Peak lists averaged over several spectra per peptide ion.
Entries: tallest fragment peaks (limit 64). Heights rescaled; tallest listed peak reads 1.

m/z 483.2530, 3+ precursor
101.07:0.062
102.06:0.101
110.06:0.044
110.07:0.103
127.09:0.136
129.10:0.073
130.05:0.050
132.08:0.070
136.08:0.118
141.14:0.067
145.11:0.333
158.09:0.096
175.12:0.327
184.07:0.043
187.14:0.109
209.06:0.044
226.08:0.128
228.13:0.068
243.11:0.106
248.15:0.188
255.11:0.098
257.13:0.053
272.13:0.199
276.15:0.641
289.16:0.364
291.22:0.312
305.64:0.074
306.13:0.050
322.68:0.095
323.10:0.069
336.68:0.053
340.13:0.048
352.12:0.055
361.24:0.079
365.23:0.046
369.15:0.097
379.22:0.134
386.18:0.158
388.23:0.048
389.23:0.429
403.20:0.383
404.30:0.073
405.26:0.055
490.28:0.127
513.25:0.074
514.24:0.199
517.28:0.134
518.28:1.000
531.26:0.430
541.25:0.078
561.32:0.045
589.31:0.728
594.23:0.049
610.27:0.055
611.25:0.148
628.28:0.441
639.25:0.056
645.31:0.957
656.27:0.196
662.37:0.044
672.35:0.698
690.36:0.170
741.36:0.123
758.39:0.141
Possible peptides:
* [iTRAQ4plex]-MIEATLNQNNR (prob. 0.99)
Formula: C56[13C]3H102N19[15N]O20S
Calculated monoisotopic mass: 1446.7371 Da
Residues whose order the peaks leave open: none
Matched peaks:
175.12 y1
289.16 y2
403.20 y3
531.26 y4
645.31 y5
758.39 y6
276.15 b1
389.23 b2
518.28 b3
589.31 b4
690.36 b5
158.09 y1-NH3
272.13 y2-NH3
386.18 y3-NH3
513.25 y4-H2O
514.24 y4-NH3
628.28 y5-NH3
741.36 y6-NH3
672.35 b5-H2O
248.15 a1
361.24 a2
490.28 a3
561.32 a4
662.37 a5
228.13 LN internal
243.11 NQ internal
101.07 Q immonium
102.06 E immonium
145.11 whole tag

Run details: The sample originates from Plasmodium falciparum. Fragmentation was carried out by HCD.